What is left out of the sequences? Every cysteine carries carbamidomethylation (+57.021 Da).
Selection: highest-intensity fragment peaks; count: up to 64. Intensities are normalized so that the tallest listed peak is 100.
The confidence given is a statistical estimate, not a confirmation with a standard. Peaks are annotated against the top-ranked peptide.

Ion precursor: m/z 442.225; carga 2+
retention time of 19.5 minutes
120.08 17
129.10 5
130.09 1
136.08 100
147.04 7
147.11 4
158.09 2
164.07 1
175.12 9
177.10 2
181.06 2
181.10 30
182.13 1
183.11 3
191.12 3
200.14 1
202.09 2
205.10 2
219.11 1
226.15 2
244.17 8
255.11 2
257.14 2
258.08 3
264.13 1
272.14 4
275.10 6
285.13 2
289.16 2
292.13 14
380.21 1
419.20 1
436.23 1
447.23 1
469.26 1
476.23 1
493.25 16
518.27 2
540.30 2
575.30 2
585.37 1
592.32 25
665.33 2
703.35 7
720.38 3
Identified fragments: 136.08 is Imm-Y, 592.32 is y_5, 120.08 is Imm-F, 493.25 is y_4, 292.13 is b_2, 175.12 is y_1, 703.35 is y_6-NH3, 275.10 is b_2-NH3, 272.14 is y_2-NH3, 720.38 is y_6, 289.16 is y_2, 177.10 is int. GF-CO, 205.10 is int. GF, 575.30 is y_5-NH3, 158.09 is y_1-NH3, 476.23 is y_4-NH3, 264.13 is a_2, 436.23 is y_3, 419.20 is y_3-NH3
Rank 1: YQVGFNR (prob. 99%)
Modified residues: none
Calculated monoisotopic mass: 882.4348 Da
Order taken from the database: none

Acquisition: Enzyme: trypsin. Which instrument and fragmentation? Q Exactive HF and HCD.